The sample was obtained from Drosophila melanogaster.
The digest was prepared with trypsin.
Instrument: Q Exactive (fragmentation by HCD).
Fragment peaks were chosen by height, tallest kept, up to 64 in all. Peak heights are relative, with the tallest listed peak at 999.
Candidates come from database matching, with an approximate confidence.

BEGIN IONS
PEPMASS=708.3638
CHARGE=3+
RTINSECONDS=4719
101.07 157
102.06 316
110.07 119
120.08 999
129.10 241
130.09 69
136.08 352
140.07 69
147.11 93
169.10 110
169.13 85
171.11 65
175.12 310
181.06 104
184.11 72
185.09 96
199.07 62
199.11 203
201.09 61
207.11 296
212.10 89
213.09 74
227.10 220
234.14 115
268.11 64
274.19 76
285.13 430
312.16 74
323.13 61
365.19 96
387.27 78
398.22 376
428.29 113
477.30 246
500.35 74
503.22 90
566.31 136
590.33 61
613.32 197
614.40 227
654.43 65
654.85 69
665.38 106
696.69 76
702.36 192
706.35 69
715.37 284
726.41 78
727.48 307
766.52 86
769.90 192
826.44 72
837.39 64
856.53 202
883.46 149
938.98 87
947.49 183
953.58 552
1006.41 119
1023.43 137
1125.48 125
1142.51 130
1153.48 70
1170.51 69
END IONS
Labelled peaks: a1 101.07 | E immonium 102.06 | F immonium 120.08 | y1 175.12 | internal PE-28 199.11 | b2-18 212.10 | b2-17 213.09 | internal PE 227.10 | y2 274.19 | y3 387.27 | y8^2+ 477.30 | y4 500.35 | y5 614.40 | y11^2+ 654.85 | precursor-18^3+ 702.36 | y6 727.48 | y13^2+ 769.90 | y14^2+ 826.44 | y7 856.53 | y15^2+ 883.46 | y16-17^2+ 938.98 | y16^2+ 947.49 | y8 953.58 | b9-17 1006.41 | b9 1023.43 | a10 1142.51 | b10-17 1153.48 | b10 1170.51
Putative peptide: QTQNITEEGFPEINLLVR plus a sodium ion in place of a proton (+21.982 Da), site not determined
P(correct): 0.90